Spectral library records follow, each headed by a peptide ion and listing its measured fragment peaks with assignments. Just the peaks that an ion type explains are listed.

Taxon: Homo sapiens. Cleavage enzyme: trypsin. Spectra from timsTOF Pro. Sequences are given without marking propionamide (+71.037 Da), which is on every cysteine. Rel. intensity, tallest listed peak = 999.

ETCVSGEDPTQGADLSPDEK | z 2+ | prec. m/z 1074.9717
405.150 12 b_3
455.226 12 internal PTQGA
486.196 14 b_4-H2O
488.236 239 y_4
504.214 48 b_4
573.232 29 b_5-H2O
575.270 170 y_5
591.242 67 b_5
648.268 18 b_6
777.314 40 b_7
803.378 40 y_7
892.342 30 b_8
931.426 59 y_9
959.913 18 y_18 2+
1201.478 12 b_11-NH3
1257.595 116 y_12
1372.612 37 y_13
1645.715 14 y_16
1661.694 31 b_16
2148.927 999 prec
ID confidence: confident, 99%

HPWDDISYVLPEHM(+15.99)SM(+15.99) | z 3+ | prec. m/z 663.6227
253.089 18 y_2
400.119 26 y_3
426.194 60 b_7 2+
438.681 19 y_7 2+
537.181 51 y_4
602.221 21 y_5-CH4SO
623.251 18 a_5
633.244 27 b_5-H2O
651.249 65 b_5
666.215 25 y_5
699.273 191 y_6-CH4SO
746.327 19 b_6-H2O
763.274 999 y_6
764.333 77 b_6
833.360 303 b_7-H2O
851.367 284 b_7
876.356 334 y_7
975.426 63 y_8
996.420 210 b_8-H2O
1014.432 165 b_8
1095.493 40 b_9-H2O
1113.496 375 b_9
1226.574 59 b_10
ID confidence: confident, 99%